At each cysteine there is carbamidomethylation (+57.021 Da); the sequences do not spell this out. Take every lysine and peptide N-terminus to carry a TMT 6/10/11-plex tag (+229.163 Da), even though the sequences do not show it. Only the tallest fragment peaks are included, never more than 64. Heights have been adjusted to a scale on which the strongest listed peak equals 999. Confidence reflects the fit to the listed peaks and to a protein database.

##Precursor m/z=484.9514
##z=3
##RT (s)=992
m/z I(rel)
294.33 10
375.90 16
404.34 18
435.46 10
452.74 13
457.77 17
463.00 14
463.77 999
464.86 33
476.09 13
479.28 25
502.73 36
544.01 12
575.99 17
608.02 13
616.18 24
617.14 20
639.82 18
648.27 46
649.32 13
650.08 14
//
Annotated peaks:
b5++ 502.73
parent-H2O+++ 479.28
Call: KYGPVM[+15.9949]QR (good, 90%)
Theoretical neutral mass: 1451.8325 Da; Mass error: -0.1 ppm; Explained intensity: 4%; Backbone bonds with an ion: 1 of 7; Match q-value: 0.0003; Precursor neutral mass: 1451.832 Da; Order taken from the database: K1-V5, M6-R8

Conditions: Organism(s): Homo sapiens. Experimental condition: run type: fraction series; material: hiPSC-derived pancreatic endocrine cells and adult pancreatic islets (mixed in TMT pool); extract: basic pH reversed-phase peptide fraction. For digestion, trypsin was used. Recorded with CID fragmentation (instrument: Orbitrap Fusion). Fragment masses are of low resolution, good to about 0.5 m/z.